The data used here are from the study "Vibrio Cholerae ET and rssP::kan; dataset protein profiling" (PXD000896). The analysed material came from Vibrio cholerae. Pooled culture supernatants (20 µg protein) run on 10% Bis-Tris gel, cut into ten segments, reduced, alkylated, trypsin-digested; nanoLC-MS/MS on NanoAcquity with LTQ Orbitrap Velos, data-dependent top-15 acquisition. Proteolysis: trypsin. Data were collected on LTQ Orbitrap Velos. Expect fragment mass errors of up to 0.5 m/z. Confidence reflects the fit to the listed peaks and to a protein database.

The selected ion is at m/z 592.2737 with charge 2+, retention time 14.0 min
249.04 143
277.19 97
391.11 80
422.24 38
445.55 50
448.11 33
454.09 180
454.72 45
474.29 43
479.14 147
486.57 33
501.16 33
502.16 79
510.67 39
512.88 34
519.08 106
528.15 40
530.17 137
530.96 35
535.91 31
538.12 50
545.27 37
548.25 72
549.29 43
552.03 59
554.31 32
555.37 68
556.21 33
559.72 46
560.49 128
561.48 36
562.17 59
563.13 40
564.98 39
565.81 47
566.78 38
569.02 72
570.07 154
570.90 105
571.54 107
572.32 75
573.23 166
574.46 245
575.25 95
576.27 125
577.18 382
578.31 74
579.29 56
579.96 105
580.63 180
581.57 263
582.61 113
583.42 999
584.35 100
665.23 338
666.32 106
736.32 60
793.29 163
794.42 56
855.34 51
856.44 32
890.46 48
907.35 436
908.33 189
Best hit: YLNGAADGM(ox)QK
Est. probability: 0.99
Formula: C49H78N14O18S | Calculated mass: 1182.5339 Da | Precursor error: -0.9 ppm | Explained intensity: 56% | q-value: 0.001 | From protein: Flagellin B (flaB, P0C6C4) | Species: Vibrio cholerae | Neutral mass: 1182.533 Da | Order not fixed by the main ion series: Y1-L2, A6-D7, M9-K11
Annotation: precursor-18^2 583.42, y9 907.35, y5-17 577.18, y6 665.23, y9 M+1 908.33, y9^2 454.09, b6-17 573.23, y8 793.29, y4 479.14, a2 249.04, y5-18 576.27, y6 M+1 666.32, b5 519.08, b2 277.19, b3 391.11, b5-17 502.16, y5-17 M+1 578.31, y7 736.32, y8 M+1 794.42, y3 422.24, b5-18 501.16, b4 448.11